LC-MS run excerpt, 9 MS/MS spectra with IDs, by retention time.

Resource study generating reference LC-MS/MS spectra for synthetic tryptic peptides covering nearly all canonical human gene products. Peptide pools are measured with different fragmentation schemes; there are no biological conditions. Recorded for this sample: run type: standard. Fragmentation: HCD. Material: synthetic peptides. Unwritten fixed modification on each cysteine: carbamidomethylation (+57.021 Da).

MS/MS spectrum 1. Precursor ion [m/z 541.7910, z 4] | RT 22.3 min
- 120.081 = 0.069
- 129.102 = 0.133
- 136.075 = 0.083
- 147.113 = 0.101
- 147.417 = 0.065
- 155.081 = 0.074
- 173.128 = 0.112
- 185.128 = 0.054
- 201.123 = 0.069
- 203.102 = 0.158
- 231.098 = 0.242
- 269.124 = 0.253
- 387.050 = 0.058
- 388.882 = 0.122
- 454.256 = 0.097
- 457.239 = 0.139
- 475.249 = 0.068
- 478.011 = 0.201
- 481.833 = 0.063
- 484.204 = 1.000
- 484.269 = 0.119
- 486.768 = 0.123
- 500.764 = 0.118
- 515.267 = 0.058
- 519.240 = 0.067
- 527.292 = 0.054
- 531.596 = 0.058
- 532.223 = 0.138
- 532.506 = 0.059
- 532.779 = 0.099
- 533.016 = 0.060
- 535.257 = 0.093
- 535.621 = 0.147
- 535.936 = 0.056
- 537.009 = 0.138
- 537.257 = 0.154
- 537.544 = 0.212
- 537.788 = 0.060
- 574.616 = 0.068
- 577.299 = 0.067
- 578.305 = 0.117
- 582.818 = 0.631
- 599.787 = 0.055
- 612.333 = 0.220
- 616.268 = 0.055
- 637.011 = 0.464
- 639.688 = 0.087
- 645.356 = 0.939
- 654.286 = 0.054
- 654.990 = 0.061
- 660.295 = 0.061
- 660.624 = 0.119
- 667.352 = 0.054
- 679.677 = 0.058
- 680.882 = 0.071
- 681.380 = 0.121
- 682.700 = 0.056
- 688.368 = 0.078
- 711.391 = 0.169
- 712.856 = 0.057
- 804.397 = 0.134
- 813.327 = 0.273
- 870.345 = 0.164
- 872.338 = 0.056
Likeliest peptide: TEVSHLHPVPPKTGVCHLR
Certainty: high
Molecular formula: C95H154N30O26S
Cleavages seen: 6 of 18
Observed mass: 2163.135 Da
Assigned peaks:
203.10 → a(2)
231.10 → b(2)
388.88 → y(10)^3
454.26 → y(12)^3
484.27 → y(17)^4
500.76 → b(9)^2
527.29 → b(15)^3
582.82 → y(10)^2
612.33 → y(16)^3
645.36 → y(17)^3
680.88 → y(12)^2
688.37 → y(18)^3
804.40 → b(7)

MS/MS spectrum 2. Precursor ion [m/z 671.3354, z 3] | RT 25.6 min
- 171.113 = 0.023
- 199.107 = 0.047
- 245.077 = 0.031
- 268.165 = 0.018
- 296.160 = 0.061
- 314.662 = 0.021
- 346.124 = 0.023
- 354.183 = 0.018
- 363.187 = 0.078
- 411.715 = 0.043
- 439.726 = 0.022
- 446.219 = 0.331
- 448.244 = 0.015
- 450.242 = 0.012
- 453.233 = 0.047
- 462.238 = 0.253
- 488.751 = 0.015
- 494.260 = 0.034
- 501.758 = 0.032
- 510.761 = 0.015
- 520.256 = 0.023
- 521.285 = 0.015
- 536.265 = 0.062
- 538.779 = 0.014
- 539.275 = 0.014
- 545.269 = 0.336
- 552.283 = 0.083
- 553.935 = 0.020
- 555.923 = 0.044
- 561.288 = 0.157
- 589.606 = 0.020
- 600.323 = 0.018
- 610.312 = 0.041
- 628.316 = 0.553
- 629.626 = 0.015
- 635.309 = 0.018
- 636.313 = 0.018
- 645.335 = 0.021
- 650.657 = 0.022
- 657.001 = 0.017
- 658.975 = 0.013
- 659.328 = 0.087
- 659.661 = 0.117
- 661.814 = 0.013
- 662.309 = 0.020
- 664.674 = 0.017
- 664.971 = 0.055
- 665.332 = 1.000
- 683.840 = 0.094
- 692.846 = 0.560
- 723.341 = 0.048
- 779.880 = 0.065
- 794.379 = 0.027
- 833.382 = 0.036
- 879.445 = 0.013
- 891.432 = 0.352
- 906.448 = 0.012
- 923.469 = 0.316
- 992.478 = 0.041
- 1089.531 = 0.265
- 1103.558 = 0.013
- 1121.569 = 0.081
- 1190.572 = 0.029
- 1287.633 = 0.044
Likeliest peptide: AGRGASQPPTPTPASDAFQR
Certainty: very high
Molecular formula: C85H134N28O29
Cleavages seen: 11 of 19
Observed mass: 2010.984 Da
Assigned peaks:
171.11 → int. PT-CO
199.11 → int. PT
296.16 → int. PPT
314.66 → b(7)^2
354.18 → b(8)-H2O^2
363.19 → b(8)^2
411.72 → b(9)^2
446.22 → y(8)^2
450.24 → y(3)
453.23 → b(10)-H2O^2
462.24 → b(10)^2
494.26 → int. PPTPT
501.76 → b(11)-H2O^2
510.76 → b(11)^2
521.29 → y(4)
536.27 → y(10)-H2O^2
545.27 → y(10)^2
552.28 → b(12)-H2O^2
561.29 → b(12)^2
600.32 → a(7)
628.32 → b(7)
635.31 → y(12)-H2O^2
636.31 → y(5)
645.34 → b(14)^2
665.33 → parent-H2O^3
683.84 → y(13)-H2O^2
692.85 → y(13)^2
723.34 → y(6)
794.38 → y(7)
891.43 → y(8)
906.45 → b(10)-NH3
923.47 → b(10)
992.48 → y(9)
1089.53 → y(10)
1103.56 → b(12)-H2O
1121.57 → b(12)
1190.57 → y(11)
1287.63 → y(12)

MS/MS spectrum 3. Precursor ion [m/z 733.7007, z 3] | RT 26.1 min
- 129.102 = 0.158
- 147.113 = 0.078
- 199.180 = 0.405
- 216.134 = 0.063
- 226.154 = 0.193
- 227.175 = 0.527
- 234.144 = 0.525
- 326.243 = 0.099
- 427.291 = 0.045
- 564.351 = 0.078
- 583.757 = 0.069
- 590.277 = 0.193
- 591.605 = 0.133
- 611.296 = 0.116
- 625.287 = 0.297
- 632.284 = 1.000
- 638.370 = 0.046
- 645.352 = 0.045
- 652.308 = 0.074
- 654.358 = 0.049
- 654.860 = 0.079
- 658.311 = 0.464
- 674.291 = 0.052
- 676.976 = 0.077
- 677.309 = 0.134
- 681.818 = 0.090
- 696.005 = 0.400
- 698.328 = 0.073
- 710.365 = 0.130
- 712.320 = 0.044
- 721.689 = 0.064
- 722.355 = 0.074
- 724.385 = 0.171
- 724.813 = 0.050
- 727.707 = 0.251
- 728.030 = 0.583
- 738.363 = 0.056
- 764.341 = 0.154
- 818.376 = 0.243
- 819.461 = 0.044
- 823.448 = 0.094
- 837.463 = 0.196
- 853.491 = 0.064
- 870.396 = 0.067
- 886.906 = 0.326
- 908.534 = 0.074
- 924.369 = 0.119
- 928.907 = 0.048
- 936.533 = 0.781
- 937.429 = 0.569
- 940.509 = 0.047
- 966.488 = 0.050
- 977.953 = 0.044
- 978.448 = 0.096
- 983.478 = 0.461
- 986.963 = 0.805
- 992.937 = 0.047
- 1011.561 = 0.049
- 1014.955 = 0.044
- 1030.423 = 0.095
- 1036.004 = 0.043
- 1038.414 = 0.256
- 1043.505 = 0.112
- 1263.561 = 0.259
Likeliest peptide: ILVTHCLVPKNCSSPSGDSK
Certainty: very high
Molecular formula: C92H155N27O31S2
Cleavages seen: 16 of 19
Observed mass: 2198.080 Da
Assigned peaks:
129.10 → y(1)-H2O
147.11 → y(1)
199.18 → a(2)
216.13 → y(2)-H2O
226.15 → int. PK
227.18 → b(2)
234.14 → y(2)
326.24 → b(3)
427.29 → b(4)
564.35 → b(5)
583.76 → y(11)^2
590.28 → y(6)
625.29 → y(17)^3
632.28 → y(12)^2
638.37 → b(11)^2
658.31 → y(18)^3
674.29 → int. PKNCSS
677.31 → y(7)
681.82 → y(13)^2
696.01 → y(19)^3
724.39 → b(6)
728.03 → parent-NH3^3
738.36 → y(14)^2
764.34 → y(8)
818.38 → y(15)^2
819.46 → b(7)-H2O
837.46 → b(7)
886.91 → y(16)^2
908.53 → a(8)
924.37 → y(9)
936.53 → b(8)
937.43 → y(17)^2
977.95 → y(18)-H2O^2
978.45 → y(18)-NH3^2
983.48 → b(18)^2
986.96 → y(18)^2
1038.41 → y(10)
1043.51 → y(19)^2
1263.56 → y(12)

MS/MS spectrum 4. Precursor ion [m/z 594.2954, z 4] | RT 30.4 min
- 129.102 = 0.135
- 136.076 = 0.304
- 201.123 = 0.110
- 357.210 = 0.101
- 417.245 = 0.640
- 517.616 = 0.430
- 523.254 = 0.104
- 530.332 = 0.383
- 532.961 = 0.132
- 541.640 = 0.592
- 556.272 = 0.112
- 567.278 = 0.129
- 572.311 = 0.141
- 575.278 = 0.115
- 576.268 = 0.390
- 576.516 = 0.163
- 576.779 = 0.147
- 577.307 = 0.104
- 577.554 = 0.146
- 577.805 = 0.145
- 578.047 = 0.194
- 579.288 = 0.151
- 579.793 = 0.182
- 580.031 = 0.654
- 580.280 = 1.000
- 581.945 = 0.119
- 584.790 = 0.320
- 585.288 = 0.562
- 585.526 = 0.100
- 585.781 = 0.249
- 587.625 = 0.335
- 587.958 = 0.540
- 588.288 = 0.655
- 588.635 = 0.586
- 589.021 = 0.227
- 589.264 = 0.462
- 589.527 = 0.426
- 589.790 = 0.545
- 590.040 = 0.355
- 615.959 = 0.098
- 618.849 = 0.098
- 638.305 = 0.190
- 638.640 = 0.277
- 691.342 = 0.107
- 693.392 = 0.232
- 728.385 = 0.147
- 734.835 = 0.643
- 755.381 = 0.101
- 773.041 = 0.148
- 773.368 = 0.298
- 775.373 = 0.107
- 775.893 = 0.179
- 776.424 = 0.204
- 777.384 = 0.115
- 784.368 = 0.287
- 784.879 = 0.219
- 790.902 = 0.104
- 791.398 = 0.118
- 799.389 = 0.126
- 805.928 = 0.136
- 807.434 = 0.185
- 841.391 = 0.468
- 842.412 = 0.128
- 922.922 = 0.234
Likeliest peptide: AQLHQNKEDSTSEVNYIIER
Certainty: high
Molecular formula: C100H160N30O37
Cleavages seen: 5 of 19
Observed mass: 2373.152 Da
Assigned peaks:
136.08 → Y immonium
417.25 → y(3)
523.25 → b(14)^3
530.33 → y(4)
589.79 → parent-H2O^4
590.04 → parent-NH3^4
693.39 → y(5)
734.84 → b(13)^2
784.37 → b(14)^2
807.43 → y(6)
841.39 → b(15)^2
922.92 → b(16)^2

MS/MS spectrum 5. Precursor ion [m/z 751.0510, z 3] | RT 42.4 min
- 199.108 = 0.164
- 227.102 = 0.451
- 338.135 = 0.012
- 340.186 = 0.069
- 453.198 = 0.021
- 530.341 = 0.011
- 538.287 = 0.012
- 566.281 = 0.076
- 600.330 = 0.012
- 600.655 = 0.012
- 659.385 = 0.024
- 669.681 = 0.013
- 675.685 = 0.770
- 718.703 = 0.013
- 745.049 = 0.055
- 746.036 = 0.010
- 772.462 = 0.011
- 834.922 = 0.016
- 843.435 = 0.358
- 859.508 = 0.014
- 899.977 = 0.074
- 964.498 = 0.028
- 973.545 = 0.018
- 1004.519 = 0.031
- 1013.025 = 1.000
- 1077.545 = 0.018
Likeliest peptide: PEPELPCVENLNSIELNRK
Certainty: very high
Molecular formula: C96H159N27O33S
Cleavages seen: 9 of 18
Observed mass: 2250.131 Da
Assigned peaks:
199.11 → a(2)
227.10 → b(2)
340.19 → int. PEL
453.20 → b(4)
530.34 → y(4)
538.29 → a(5)
566.28 → b(5)
659.39 → y(5)
675.69 → y(17)^3
718.70 → y(18)^3
745.05 → parent-H2O^3
772.46 → y(6)
834.92 → y(14)-NH3^2
843.44 → y(14)^2
899.98 → y(15)^2
964.50 → y(16)^2
973.55 → y(8)
1004.52 → y(17)-NH3^2
1013.03 → y(17)^2
1077.55 → y(18)^2

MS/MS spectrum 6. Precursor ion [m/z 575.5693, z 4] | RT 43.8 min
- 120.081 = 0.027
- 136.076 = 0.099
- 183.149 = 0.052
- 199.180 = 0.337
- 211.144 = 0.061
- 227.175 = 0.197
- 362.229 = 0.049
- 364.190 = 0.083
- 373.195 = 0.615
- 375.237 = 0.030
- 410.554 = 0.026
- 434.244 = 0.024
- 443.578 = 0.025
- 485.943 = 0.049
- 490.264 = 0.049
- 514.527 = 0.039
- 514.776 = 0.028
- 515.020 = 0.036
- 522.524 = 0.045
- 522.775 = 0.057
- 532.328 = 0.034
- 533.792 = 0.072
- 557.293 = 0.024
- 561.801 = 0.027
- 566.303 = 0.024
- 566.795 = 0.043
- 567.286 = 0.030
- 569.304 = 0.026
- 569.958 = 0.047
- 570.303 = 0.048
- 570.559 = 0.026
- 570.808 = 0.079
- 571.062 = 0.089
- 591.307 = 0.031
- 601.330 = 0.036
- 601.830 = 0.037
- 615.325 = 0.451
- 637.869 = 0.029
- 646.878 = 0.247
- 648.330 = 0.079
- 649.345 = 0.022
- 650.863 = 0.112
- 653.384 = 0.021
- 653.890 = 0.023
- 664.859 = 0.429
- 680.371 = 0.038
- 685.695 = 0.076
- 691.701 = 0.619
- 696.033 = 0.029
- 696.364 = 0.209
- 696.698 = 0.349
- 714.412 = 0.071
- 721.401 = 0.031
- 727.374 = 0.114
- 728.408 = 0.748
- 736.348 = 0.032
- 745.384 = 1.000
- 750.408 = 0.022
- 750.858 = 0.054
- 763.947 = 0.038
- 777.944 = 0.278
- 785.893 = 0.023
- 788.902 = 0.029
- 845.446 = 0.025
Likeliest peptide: LIPLLHSRFSQYVPGTDLSR
Certainty: high
Molecular formula: C105H167N29O29
Cleavages seen: 8 of 19
Observed mass: 2298.248 Da
Assigned peaks:
120.08 → F immonium
136.08 → Y immonium
183.15 → int. IP-CO
199.18 → a(2)
211.14 → int. IP
227.18 → b(2)
364.19 → y(7)-H2O^2
373.20 → y(7)^2
375.24 → y(3)
485.94 → b(12)^3
490.26 → y(4)
571.06 → parent-H2O^4
591.31 → y(5)
637.87 → b(11)-H2O^2
646.88 → b(11)^2
648.33 → y(6)
691.70 → y(18)^3
727.37 → y(7)-H2O
728.41 → b(12)^2
745.38 → y(7)
777.94 → b(13)^2

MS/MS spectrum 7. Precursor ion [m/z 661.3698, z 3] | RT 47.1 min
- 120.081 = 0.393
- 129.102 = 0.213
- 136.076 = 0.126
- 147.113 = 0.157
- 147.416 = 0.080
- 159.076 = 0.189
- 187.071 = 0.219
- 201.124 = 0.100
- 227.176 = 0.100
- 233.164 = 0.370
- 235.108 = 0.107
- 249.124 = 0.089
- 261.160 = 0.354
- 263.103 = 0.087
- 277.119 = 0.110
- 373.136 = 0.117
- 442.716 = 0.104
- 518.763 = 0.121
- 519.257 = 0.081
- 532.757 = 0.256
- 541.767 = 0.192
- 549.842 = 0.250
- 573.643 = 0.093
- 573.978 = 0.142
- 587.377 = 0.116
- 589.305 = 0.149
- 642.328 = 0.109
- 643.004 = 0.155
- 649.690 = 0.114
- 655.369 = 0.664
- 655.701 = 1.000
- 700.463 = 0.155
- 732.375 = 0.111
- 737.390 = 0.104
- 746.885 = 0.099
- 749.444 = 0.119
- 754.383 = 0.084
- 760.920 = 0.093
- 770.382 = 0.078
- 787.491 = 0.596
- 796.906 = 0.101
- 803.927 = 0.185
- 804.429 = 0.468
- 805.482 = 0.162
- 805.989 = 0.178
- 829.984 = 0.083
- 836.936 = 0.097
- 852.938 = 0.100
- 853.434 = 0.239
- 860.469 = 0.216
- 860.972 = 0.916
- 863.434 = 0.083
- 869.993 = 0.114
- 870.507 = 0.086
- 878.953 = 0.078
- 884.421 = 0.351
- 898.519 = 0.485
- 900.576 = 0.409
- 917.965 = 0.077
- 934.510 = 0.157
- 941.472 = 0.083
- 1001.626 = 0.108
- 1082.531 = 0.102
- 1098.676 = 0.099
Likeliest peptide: DAGELRQNPTISLEVLVK
Certainty: very high
Molecular formula: C86H148N24O29
Cleavages seen: 11 of 17
Observed mass: 1981.088 Da
Assigned peaks:
129.10 → y(1)-H2O
147.11 → y(1)
159.08 → a(2)
187.07 → b(2)
201.12 → int. IS
373.14 → b(4)
442.72 → b(8)^2
532.76 → b(10)-H2O^2
541.77 → b(10)^2
549.84 → y(10)^2
587.38 → y(5)
589.31 → b(11)-H2O^2
642.33 → b(6)
655.37 → parent-H2O^3
655.70 → parent-NH3^3
700.46 → y(6)
754.38 → b(14)-NH3^2
770.38 → b(7)
787.49 → y(7)
805.48 → y(14)^2
805.99 → y(14)^2 isotope
884.42 → b(8)
898.52 → y(16)^2
900.58 → y(8)
1001.63 → y(9)
1082.53 → b(10)
1098.68 → y(10)

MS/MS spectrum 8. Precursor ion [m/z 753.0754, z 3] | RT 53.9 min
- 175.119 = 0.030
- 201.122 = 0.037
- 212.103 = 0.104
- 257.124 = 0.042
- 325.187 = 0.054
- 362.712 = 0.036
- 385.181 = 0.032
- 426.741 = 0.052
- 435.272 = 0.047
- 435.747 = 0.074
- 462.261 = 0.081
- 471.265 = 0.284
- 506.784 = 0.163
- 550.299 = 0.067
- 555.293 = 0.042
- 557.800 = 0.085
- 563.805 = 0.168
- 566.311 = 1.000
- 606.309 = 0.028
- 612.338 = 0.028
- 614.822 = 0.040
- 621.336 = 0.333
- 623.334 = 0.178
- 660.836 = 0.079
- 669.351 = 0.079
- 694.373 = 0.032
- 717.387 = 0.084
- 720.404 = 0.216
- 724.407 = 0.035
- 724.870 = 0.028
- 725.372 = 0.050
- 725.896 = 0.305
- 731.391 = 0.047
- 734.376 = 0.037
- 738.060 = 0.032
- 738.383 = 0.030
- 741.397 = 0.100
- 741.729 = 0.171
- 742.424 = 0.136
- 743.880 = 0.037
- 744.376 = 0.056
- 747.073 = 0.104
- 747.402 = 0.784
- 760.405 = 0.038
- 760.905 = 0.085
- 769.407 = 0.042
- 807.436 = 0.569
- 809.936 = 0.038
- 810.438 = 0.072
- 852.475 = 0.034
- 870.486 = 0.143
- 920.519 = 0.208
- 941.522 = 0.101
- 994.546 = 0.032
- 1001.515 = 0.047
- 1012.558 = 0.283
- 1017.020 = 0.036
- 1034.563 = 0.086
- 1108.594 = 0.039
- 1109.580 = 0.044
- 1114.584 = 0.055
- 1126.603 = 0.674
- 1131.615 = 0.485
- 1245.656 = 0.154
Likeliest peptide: EVMRLLQAANPNLSVADFLR
Certainty: very high
Molecular formula: C99H165N29O29S
Cleavages seen: 13 of 19
Observed mass: 2256.204 Da
Assigned peaks:
175.12 → y(1)
201.12 → a(2)
212.10 → int. NP
257.12 → int. AAN
325.19 → int. PNL
362.71 → b(6)-H2O^2
385.18 → int. QAAN
426.74 → b(7)-H2O^2
435.27 → y(3)
435.75 → b(7)^2
462.26 → b(8)-H2O^2
471.27 → b(8)^2
506.78 → b(9)^2
550.30 → y(4)
555.29 → b(10)-NH3^2
557.80 → y(10)-NH3^2
563.81 → b(10)^2
566.31 → y(10)^2
612.34 → b(11)^2
614.82 → y(11)-NH3^2
621.34 → y(5)
623.33 → y(11)^2
660.84 → b(12)-NH3^2
669.35 → b(12)^2
694.37 → y(13)^2
717.39 → b(13)-NH3^2
720.40 → y(6)
725.90 → b(13)^2
742.42 → b(6)
747.07 → parent-H2O^3
747.40 → parent-NH3^3
760.41 → b(14)-H2O^2
760.91 → b(14)-NH3^2
769.41 → b(14)^2
807.44 → y(7)
809.94 → b(15)-H2O^2
810.44 → b(15)-NH3^2
852.48 → b(7)-H2O
870.49 → b(7)
920.52 → y(8)
941.52 → b(8)
994.55 → b(9)-H2O
1012.56 → b(9)
1034.56 → y(9)
1108.59 → b(10)-H2O
1109.58 → b(10)-NH3
1114.58 → y(10)-NH3
1126.60 → b(10)
1131.62 → y(10)
1245.66 → y(11)

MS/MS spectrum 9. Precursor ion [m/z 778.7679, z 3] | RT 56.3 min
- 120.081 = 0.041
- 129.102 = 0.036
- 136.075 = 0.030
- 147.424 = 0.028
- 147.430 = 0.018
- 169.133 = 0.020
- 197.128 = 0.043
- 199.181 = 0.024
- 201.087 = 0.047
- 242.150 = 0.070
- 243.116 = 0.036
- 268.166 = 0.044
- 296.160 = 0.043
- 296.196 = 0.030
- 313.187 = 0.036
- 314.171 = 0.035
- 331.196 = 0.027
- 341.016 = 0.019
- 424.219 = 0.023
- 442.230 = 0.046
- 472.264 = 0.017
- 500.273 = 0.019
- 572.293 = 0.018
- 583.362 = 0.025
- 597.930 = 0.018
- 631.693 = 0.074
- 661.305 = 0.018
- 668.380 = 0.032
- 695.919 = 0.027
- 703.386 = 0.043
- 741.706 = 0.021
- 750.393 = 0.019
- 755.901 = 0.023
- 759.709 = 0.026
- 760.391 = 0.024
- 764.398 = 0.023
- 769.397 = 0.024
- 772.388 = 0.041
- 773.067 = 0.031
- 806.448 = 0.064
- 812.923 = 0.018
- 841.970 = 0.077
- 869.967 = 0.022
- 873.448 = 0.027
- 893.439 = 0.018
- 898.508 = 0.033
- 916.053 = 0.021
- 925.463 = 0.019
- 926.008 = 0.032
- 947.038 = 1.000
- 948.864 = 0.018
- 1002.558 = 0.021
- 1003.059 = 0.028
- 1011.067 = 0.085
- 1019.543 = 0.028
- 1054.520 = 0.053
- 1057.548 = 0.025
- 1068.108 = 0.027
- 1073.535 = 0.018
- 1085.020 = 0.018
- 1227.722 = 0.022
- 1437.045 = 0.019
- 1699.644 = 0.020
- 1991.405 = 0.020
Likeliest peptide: EALQPLASLQVLRLTENPWR
Certainty: high
Molecular formula: C105H172N30O30
Cleavages seen: 7 of 19
Observed mass: 2333.282 Da
Assigned peaks:
201.09 → b(2)
242.15 → int. LQ
296.16 → b(3)-H2O
313.19 → int. ALQ
314.17 → b(3)
424.22 → b(4)-H2O
442.23 → b(4)
572.29 → y(4)
806.45 → y(13)^2
841.97 → y(14)^2
898.51 → y(15)^2
947.04 → y(16)^2
1002.56 → y(17)-NH3^2
1003.06 → y(17)-NH3^2 isotope
1011.07 → y(17)^2